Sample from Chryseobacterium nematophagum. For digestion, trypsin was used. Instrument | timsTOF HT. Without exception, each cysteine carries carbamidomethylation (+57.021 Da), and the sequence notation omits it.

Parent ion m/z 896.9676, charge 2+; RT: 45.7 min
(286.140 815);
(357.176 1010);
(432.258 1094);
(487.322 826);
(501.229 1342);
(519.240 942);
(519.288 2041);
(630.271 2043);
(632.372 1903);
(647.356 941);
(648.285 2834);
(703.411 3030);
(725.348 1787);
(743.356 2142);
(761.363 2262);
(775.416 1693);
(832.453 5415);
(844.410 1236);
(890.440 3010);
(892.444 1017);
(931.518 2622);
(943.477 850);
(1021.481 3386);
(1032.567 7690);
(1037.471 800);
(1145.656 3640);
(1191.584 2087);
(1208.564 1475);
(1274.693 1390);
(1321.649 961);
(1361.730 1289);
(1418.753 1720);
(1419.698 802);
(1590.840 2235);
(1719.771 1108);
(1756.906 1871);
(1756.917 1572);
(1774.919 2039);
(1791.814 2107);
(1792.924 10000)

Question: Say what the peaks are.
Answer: 432.258 is y4; 519.288 is y5 +S; 632.372 is y6 +L; 703.411 is y7 +A; 832.453 is y8 +E; 931.518 is y9 +V; 1032.567 is y10 +T; 1145.656 is y11 +I; 1274.693 is y12 +E; 1361.730 is y13 +S; 1418.753 is y14 +G; 1590.840 is y16 +TA; 519.240 is b6; 648.285 is b7 +E; 761.363 is b8 +I; 286.140 is b3-H2O; 357.176 is b4-H2O; 501.229 is b6-H2O; 630.271 is b7-H2O; 743.356 is b8-H2O; 844.410 is b9-H2O; 943.477 is b10-H2O; 1792.924 is prec

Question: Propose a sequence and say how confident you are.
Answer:
* TTTAGSEITVEALSSVAR: secure, 99%

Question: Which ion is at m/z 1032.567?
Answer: The ion y10 accounts for m/z 1032.567: the last 10 residues (TVEALSSVAR), charge 1+.

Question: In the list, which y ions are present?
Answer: y4, y5, y6, y7, y8, y9, y10, y11, y12, y13, y14 and y16.

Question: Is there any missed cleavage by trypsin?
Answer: Missed sites: 0.